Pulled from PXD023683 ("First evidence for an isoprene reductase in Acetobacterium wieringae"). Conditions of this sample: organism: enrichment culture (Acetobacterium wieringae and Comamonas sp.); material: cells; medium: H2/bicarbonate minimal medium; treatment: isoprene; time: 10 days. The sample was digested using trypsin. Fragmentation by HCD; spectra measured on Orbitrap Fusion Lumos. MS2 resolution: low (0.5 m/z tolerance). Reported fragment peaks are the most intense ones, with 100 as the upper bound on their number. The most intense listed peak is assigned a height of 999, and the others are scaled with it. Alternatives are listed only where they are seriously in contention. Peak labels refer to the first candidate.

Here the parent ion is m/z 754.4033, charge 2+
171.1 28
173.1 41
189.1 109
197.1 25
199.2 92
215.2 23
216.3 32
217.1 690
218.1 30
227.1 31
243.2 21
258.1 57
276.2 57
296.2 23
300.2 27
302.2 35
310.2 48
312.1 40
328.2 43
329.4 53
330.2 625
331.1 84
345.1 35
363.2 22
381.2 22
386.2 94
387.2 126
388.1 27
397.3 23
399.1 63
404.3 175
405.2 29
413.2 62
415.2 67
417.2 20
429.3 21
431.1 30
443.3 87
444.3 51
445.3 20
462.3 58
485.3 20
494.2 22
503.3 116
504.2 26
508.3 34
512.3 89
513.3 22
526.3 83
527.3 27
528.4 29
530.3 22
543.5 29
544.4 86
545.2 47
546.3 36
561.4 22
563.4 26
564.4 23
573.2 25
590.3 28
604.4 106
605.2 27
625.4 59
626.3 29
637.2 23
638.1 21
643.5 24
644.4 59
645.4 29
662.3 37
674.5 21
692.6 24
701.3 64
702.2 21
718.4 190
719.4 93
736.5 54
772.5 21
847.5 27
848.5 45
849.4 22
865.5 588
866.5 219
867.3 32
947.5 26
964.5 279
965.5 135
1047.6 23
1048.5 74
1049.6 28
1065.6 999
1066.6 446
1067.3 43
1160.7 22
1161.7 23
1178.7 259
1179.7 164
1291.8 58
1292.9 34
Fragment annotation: {"276.2": "y2", "404.3": "y3", "503.3": "y4", "604.4": "y5", "718.4": "y6", "865.5": "y7", "964.5": "y8", "1065.6": "y9", "1178.7": "y10", "1291.8": "y11", "217.1": "b2", "330.2": "b3", "443.3": "b4", "544.4": "b5", "643.5": "b6", "386.2": "y3-H2O", "387.2": "y3-NH3", "485.3": "y4-H2O", "701.3": "y6-NH3", "847.5": "y7-H2O", "848.5": "y7-NH3", "947.5": "y8-NH3", "1047.6": "y9-H2O", "1048.5": "y9-NH3", "1160.7": "y10-H2O", "1161.7": "y10-NH3", "199.2": "b2-H2O", "312.1": "b3-H2O", "526.3": "b5-H2O", "625.4": "b6-H2O", "772.5": "b7-H2O", "189.1": "a2", "302.2": "a3", "415.2": "a4", "388.1": "y3-NH3 iso1", "405.2": "y3 iso1", "504.2": "y4 iso1", "605.2": "y5 iso1", "626.3": "b6-H2O iso1", "702.2": "y6-NH3 iso1", "719.4": "y6 iso1", "849.4": "y7-NH3 iso1", "866.5": "y7 iso1", "965.5": "y8 iso1", "1049.6": "y9-NH3 iso1", "1066.6": "y9 iso1", "1179.7": "y10 iso1", "1292.9": "y11 iso1"}
Matches: {"SELITVFNTVQEK": "99%"}
Modifications: none
Calculated monoisotopic mass: 1506.7930 Da
Precursor mass error: -0.6 ppm
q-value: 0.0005
Measured neutral mass: 1506.792 Da